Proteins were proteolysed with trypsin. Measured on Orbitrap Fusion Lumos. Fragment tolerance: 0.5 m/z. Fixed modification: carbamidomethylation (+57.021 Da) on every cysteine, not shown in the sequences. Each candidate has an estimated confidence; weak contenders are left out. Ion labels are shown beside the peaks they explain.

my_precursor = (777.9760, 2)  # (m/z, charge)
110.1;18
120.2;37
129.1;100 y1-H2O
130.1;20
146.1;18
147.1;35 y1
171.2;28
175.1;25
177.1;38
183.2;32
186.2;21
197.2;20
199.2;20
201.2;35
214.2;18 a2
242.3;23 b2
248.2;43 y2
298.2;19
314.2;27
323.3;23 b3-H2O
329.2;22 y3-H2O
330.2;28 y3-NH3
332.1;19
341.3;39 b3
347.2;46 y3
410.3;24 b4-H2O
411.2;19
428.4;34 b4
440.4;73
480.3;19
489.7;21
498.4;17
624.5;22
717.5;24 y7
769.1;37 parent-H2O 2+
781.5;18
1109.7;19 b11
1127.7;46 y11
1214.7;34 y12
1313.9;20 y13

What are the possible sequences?
KLVSPEAIASLVVTK
Confidence in the match: 99%
Not ruled out: none

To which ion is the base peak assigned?
Identity of m/z 129.1: y1-H2O - the last residue (K), charge 1+ after loss of water.

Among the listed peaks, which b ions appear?
b2, b3, b4 and b11.

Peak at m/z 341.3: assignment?
Assignment for m/z 341.3: b3, i.e. the first 3 residues (KLV), charge 1+.